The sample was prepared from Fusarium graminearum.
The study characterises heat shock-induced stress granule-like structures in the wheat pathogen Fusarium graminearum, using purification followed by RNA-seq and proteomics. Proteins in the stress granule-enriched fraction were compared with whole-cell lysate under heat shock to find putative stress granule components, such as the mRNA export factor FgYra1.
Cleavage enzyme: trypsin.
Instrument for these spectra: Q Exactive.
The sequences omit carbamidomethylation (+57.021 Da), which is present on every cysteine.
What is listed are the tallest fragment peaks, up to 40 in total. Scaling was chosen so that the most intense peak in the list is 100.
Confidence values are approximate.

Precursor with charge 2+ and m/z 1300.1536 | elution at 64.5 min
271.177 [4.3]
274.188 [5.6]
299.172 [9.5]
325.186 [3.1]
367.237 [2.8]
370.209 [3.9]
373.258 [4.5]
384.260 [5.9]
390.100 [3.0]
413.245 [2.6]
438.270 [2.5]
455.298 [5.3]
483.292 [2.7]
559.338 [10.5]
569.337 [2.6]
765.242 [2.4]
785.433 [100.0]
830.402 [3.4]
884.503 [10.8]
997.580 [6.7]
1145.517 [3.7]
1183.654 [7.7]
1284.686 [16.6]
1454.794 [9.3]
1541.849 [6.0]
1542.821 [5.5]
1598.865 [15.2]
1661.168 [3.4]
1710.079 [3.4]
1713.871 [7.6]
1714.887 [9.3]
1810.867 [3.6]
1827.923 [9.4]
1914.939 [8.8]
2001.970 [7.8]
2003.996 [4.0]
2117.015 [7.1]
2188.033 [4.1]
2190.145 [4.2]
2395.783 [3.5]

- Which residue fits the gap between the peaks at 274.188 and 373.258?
  Delta = 99.070; match: valine (V) (residue mass 99.068).

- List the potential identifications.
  {"GAGLLADSSNN[Deamidated]GSGLTGELVPEWVVR": "98%"}

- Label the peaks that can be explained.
  271.177: a4+ | 274.188: y2+ | 299.172: b4+ | 373.258: y3+ | 455.298: a6+ | 483.292: b6+ | 559.338: y4+ | 785.433: y6+ | 884.503: y7+ | 997.580: y8+ | 1145.517: b13+ | 1183.654: y10+ | 1284.686: y11+ | 1454.794: y13+ | 1541.849: y14+ | 1598.865: y15+ | 1713.871: y16+ | 1714.887: y16+ isotope | 1810.867: y17-NH3+ | 1827.923: y17+ | 1914.939: y18+ | 2001.970: y19+ | 2117.015: y20+ | 2188.033: y21+